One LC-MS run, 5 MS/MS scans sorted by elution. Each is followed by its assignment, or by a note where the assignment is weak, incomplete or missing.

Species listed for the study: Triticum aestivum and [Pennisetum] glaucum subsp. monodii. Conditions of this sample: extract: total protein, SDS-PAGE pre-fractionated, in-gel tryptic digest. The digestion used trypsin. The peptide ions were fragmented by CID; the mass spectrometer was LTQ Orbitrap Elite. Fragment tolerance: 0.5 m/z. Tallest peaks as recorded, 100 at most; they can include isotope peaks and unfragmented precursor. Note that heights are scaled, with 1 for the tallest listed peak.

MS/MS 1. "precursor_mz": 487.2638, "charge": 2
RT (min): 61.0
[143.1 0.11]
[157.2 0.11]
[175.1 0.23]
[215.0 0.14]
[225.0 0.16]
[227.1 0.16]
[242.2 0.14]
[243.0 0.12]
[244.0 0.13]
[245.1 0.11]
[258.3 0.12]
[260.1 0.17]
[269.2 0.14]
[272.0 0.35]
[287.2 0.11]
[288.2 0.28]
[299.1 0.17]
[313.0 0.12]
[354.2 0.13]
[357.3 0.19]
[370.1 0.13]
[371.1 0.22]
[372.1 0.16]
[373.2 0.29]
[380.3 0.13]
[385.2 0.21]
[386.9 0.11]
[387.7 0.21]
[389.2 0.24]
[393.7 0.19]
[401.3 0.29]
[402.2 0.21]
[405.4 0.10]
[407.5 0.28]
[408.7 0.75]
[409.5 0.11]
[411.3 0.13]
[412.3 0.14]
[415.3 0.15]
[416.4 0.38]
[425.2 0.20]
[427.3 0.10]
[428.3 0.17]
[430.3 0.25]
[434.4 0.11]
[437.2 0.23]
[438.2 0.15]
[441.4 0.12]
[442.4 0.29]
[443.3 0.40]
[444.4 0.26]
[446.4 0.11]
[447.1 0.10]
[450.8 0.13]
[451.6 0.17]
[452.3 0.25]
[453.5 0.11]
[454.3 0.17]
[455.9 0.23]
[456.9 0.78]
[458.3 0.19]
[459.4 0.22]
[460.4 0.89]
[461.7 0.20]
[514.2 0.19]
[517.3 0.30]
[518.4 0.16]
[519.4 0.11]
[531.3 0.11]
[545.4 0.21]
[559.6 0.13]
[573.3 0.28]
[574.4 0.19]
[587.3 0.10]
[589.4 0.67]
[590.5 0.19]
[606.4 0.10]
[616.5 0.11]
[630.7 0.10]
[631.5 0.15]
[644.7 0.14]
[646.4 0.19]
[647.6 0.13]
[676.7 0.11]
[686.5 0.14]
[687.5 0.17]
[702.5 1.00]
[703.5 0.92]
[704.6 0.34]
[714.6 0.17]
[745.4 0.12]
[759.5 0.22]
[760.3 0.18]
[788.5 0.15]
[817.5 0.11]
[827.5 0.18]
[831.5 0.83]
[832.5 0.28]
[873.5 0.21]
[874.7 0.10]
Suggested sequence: AAELEAELK
Match probability: 0.99
Elemental formula: C42H72N10O16 | Matched intensity: 26% | Backbone bonds with an ion: 7 of 8 | Observed mass: 972.513 Da
Peak annotations: b2 (143.1); y2 (260.1); b3 (272.0); b4 (385.2); y3 (389.2); y7^2+ (416.4); y4 (460.4); b5 (514.2); y5 (589.4); y5 isotope (590.5); y6 (702.5); b8 (827.5); y7 (831.5); y7 isotope (832.5)

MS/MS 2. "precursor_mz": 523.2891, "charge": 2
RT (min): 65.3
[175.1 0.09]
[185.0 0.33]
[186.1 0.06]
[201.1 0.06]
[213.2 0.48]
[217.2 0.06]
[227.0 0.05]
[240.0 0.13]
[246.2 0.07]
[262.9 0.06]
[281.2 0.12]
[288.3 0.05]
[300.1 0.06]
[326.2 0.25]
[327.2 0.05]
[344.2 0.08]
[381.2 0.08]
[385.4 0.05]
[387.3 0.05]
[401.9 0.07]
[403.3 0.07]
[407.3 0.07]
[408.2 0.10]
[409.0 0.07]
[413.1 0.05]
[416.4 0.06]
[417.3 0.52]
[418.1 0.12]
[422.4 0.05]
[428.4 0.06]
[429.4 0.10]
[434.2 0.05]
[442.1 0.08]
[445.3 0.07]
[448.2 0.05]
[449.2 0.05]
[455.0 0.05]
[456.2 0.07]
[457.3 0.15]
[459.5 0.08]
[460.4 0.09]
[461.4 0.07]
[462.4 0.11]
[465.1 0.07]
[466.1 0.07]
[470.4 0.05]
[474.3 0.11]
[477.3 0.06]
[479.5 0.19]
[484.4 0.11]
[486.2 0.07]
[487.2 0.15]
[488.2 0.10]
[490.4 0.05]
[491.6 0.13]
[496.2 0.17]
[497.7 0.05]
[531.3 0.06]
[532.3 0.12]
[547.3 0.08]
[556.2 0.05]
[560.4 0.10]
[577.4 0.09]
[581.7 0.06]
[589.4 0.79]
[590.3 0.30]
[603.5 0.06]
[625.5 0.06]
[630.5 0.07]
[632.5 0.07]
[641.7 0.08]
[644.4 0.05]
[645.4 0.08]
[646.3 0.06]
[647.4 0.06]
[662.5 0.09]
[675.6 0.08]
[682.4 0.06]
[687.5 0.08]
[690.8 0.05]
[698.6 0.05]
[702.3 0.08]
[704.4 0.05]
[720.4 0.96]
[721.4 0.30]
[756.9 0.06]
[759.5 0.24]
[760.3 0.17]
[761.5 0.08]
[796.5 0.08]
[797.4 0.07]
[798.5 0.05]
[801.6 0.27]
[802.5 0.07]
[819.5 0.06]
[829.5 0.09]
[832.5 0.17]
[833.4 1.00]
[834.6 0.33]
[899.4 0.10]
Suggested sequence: VLIMGDGNVK
Match probability: 0.95
Elemental formula: C45H80N12O14S | Matched intensity: 44% | Backbone bonds with an ion: 7 of 9 | Observed mass: 1044.564 Da
Peak annotations: b2 (213.2); y2 (246.2); b3 (326.2); y4 (417.3); y4 isotope (418.1); b4 (457.3); y5 (532.3); y6 (589.4); y6 isotope (590.3); y7-H2O (702.3); y7 (720.4); y7 isotope (721.4); y8 (833.4); y8 isotope (834.6); b9 (899.4)

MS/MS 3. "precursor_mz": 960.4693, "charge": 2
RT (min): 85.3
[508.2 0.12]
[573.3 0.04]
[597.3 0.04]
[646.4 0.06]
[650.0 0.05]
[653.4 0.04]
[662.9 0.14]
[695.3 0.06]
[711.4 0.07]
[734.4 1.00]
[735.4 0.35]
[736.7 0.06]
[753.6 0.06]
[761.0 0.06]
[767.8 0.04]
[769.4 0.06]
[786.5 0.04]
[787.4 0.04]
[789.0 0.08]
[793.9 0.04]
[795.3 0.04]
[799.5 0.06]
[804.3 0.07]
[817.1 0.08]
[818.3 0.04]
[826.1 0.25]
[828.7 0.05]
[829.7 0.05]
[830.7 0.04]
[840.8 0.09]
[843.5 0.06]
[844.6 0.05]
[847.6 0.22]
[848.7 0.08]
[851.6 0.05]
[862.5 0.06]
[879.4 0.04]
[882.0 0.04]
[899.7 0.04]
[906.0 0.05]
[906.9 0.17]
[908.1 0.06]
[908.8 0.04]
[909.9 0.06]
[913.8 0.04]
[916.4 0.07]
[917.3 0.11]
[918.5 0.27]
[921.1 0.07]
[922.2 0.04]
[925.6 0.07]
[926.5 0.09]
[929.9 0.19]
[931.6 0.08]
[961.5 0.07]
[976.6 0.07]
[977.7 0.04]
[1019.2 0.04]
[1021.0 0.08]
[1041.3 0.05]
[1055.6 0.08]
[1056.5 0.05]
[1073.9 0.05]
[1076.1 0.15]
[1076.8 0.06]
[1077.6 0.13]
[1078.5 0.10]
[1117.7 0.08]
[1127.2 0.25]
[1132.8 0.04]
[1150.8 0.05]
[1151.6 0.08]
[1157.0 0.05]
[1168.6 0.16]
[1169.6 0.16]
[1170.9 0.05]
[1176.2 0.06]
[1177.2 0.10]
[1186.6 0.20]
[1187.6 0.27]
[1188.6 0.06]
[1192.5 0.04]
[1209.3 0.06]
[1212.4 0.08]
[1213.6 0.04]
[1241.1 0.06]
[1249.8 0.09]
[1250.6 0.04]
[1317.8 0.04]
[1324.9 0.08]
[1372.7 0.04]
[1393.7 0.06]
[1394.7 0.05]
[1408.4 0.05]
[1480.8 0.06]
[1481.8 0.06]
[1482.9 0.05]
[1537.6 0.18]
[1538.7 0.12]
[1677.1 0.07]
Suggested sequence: GLVIGSGSGDTELPEGFER
Match probability: 0.99
Elemental formula: C82H130N22O31 | Matched intensity: 40% | Backbone bonds with an ion: 11 of 18 | Observed mass: 1918.924 Da
Peak annotations: y4 (508.2); b8-H2O (653.4); y6 (734.4); y6 isotope (735.4); y16^2+ (826.1); b10 (843.5); y7 (847.6); y7 isotope (848.7); b11-H2O (926.5); y8 (976.6); y8 isotope (977.7); b12-H2O (1055.6); b12-H2O isotope (1056.5); y9 (1077.6); y9 isotope (1078.5); b13-H2O (1168.6); b13 (1186.6); y10 (1192.5); y11 (1249.8); y13 (1393.7); y14 (1480.8); y14 isotope (1481.8); y15 (1537.6); y15 isotope (1538.7)

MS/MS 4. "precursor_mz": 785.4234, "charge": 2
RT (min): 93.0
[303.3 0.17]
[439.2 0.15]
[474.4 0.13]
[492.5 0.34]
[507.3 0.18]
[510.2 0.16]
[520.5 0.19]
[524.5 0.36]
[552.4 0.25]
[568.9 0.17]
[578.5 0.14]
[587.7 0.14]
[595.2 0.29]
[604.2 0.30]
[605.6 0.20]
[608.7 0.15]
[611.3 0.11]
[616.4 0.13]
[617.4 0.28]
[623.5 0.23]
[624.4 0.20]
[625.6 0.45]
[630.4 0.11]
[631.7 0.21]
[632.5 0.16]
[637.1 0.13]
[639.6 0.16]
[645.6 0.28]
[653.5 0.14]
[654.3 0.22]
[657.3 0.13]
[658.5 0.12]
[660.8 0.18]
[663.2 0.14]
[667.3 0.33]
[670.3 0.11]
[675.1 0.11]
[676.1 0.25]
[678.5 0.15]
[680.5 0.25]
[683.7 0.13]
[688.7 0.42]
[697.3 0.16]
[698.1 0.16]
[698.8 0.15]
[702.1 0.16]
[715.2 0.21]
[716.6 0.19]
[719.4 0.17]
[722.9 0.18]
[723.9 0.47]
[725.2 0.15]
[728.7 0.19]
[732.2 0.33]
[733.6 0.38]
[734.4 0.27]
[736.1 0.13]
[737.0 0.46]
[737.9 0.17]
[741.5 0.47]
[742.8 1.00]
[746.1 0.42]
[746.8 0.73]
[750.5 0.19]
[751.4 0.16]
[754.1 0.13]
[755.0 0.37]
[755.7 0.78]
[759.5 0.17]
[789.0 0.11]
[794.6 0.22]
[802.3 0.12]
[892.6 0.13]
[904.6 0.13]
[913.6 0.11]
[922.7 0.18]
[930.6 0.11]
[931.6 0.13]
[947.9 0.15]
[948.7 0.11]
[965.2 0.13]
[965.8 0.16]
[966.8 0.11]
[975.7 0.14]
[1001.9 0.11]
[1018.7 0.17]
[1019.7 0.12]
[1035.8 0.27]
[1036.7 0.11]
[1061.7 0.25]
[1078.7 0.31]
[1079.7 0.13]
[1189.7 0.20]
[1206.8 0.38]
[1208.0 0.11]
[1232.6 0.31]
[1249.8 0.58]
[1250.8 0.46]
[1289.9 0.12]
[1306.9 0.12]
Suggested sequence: none found
Observed mass: 1568.832 Da

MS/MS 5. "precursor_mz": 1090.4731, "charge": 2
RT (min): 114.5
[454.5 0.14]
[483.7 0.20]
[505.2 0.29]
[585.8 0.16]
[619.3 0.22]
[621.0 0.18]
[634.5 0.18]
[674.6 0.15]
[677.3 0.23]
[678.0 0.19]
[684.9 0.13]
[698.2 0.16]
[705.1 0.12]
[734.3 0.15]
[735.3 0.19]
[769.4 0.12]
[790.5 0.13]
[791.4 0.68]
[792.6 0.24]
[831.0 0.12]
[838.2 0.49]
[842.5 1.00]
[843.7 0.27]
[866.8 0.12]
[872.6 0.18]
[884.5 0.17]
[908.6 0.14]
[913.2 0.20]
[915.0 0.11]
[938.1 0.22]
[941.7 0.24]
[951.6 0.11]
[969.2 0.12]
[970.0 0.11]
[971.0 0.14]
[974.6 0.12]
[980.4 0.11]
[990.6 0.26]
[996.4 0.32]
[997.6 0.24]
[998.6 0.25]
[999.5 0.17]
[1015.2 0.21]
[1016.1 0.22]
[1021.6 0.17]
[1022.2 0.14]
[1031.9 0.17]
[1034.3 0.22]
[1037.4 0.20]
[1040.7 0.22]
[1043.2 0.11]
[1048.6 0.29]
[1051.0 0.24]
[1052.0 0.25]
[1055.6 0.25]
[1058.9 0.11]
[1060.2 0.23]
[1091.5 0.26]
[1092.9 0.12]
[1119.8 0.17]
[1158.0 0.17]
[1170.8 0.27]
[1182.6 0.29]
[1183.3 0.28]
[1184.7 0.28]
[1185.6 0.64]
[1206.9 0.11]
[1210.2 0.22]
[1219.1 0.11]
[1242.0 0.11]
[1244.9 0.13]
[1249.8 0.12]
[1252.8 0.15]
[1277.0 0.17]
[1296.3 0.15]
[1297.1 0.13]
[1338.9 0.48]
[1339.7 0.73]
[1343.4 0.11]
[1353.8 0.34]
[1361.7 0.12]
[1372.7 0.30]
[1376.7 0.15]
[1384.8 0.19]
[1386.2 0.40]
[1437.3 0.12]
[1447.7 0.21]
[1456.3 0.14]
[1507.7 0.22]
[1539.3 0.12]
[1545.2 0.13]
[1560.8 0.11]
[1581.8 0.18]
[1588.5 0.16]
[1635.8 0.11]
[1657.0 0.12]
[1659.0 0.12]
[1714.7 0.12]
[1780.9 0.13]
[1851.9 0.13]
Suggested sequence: none found
Observed mass: 2178.932 Da